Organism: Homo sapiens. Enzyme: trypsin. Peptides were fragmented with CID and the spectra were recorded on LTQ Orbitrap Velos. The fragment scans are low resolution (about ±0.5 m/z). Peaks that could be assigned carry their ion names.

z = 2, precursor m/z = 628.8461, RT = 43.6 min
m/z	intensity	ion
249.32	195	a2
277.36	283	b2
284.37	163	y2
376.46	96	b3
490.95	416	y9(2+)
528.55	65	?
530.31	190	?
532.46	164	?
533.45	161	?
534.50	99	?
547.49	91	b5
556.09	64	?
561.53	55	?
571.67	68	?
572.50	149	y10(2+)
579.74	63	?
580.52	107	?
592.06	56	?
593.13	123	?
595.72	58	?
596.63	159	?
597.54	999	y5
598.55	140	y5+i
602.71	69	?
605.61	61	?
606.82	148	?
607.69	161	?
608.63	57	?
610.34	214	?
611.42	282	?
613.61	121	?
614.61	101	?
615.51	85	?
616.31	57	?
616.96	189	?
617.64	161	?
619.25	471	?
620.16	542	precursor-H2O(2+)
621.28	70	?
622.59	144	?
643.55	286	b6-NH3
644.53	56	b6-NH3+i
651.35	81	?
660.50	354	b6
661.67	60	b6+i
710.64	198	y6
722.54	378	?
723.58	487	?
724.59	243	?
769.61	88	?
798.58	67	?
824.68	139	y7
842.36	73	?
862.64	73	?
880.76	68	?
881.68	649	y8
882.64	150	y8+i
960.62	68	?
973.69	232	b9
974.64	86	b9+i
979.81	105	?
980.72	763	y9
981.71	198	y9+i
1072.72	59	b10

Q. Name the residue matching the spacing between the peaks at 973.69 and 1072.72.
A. Gap 99.03: valine (V), residue mass 99.07.

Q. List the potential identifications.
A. IYVGNLPTDVR(+10) (99%)